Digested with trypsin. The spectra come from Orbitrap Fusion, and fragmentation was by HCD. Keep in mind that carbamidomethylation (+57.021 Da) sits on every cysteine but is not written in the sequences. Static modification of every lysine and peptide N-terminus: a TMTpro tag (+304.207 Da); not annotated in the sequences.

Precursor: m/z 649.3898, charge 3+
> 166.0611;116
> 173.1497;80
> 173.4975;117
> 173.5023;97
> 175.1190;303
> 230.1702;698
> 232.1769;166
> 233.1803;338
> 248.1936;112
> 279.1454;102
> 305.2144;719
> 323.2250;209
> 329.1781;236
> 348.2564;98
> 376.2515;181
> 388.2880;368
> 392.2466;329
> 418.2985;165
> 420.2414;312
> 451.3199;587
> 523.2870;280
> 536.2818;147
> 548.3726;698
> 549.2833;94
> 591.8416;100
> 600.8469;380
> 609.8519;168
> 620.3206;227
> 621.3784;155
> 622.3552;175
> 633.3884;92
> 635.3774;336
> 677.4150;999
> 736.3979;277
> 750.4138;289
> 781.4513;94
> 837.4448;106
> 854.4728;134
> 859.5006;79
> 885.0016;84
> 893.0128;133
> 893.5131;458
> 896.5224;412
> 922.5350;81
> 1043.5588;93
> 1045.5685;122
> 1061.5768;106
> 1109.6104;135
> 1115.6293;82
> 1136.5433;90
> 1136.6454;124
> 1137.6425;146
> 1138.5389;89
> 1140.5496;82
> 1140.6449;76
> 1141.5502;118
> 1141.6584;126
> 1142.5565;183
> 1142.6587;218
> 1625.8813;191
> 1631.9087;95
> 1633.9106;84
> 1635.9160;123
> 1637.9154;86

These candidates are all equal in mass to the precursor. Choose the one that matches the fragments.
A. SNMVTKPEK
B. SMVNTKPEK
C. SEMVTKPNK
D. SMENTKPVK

Result: B, SMVNTKPEK. Ion types: b and y; matched: 6 for A, 8 for B, 2 for C and 3 for D.

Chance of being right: 99%
Assignments: tag ion (305.2144); b1 (392.2466); y1 (451.3199); b2 (523.2870); b3 (622.3552); b6^2 (635.3774); y3 (677.4150); b4 (736.3979); b5 (837.4448)